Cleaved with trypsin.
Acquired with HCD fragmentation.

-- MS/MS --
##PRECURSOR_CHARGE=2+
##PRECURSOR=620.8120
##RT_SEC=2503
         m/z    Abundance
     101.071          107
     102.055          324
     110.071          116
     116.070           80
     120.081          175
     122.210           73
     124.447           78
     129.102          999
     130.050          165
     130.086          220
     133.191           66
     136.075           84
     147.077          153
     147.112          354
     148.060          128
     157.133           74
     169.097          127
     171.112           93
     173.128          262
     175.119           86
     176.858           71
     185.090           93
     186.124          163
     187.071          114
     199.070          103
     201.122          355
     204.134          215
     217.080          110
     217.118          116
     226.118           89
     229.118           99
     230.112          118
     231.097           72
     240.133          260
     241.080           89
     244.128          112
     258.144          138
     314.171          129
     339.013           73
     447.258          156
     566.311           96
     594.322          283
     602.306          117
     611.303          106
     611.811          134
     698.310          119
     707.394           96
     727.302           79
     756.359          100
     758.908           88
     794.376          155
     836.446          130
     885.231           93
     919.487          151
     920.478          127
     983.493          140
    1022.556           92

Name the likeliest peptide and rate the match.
{"EKM(+15.99)ELFGSVGK": "fairly high"}

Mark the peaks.
147.112 is y1 | 204.134 is y2 | 447.258 is y5 | 594.322 is y6 | 836.446 is y8 | 983.493 is y9 | 258.144 is b2 | 794.376 is b6 | 129.102 is y1-H2O | 130.086 is y1-NH3 | 186.124 is y2-H2O | 919.487 is y9-CH4SO | 240.133 is b2-H2O | 102.055 is a1 | 611.811 is prec-H2O²⁺ | 226.118 is internal-GSV-H2O | 244.128 is internal-GSV | 120.081 is imm F

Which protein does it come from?
Fructose-bisphosphate aldolase (fba_4, A0ABZ0U9V9), residues 310 to 320.

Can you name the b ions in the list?
b2 and b6.

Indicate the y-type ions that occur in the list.
y1, y2, y5, y6, y8 and y9.

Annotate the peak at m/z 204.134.
That peak, m/z 204.134, is y2: the last 2 residues (GK), charge 1+.